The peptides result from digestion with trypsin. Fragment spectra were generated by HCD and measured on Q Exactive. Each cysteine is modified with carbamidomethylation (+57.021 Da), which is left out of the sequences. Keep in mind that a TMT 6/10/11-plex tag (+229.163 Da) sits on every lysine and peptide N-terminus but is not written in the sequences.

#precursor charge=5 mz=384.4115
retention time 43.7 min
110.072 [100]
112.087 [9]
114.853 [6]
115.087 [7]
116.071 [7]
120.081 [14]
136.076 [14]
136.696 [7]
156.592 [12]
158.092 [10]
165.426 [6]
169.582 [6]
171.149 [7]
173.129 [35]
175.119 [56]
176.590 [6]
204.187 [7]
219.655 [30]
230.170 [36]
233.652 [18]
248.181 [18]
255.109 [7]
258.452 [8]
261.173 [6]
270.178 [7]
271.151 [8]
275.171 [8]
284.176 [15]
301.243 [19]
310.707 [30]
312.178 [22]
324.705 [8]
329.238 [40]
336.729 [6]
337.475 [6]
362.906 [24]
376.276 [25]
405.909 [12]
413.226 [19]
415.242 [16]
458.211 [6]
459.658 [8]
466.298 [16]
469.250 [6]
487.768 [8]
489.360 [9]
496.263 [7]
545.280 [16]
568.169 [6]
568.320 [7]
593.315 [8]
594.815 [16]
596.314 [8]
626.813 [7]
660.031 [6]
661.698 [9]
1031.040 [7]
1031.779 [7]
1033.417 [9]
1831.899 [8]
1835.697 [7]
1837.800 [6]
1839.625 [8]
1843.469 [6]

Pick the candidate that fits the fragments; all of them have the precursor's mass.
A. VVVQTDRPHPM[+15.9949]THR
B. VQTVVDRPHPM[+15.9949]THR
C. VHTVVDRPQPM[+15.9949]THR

C
Ion matches (b and y): 5 for A, 5 for B and 9 for C.

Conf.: 99%
Peak identities: imm H at 110.072 | imm R-NH3 at 112.087 | y2 2+ at 156.592 | y1-NH3 at 158.092 | y1 at 175.119 | cleaved tag at 230.170 | b2 2+ at 233.652 | b3-H2O 2+ at 275.171 | b3 2+ at 284.176 | a1 at 301.243 | y2 at 312.178 | b4-H2O 2+ at 324.705 | b1 at 329.238 | y3 at 413.226 | b2 at 466.298 | y4-CH4SO at 496.263 | y5-CH4SO at 593.315 | y10-CH4SO 2+ at 594.815 | y10 2+ at 626.813